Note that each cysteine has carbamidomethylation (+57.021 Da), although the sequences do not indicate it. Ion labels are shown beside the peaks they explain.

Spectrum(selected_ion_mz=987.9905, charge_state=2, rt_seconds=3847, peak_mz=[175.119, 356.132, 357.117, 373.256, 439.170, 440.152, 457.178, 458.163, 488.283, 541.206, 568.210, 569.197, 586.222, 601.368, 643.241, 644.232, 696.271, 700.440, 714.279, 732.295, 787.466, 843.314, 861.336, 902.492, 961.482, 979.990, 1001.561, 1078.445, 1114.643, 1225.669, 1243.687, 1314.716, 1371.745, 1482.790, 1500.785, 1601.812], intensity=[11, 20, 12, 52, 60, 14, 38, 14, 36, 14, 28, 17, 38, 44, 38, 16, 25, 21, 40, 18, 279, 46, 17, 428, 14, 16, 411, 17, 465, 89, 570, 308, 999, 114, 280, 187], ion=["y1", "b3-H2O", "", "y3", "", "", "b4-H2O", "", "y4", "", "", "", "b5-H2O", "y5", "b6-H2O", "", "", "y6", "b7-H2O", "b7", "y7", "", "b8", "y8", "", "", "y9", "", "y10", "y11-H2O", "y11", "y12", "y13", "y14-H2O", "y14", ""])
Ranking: {"GH[Oxidation]YTEGAELVDSVLDVVR": "moderate"}
Measured neutral mass: 1973.966 Da

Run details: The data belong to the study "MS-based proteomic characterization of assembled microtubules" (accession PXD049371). Origin (species): Bos taurus. The sample: material: assembled microtubules from brain tubulin; treatment: assembly with GDP-tubulin. The protease here was trypsin. Measurements were performed with Q Exactive HF as the instrument.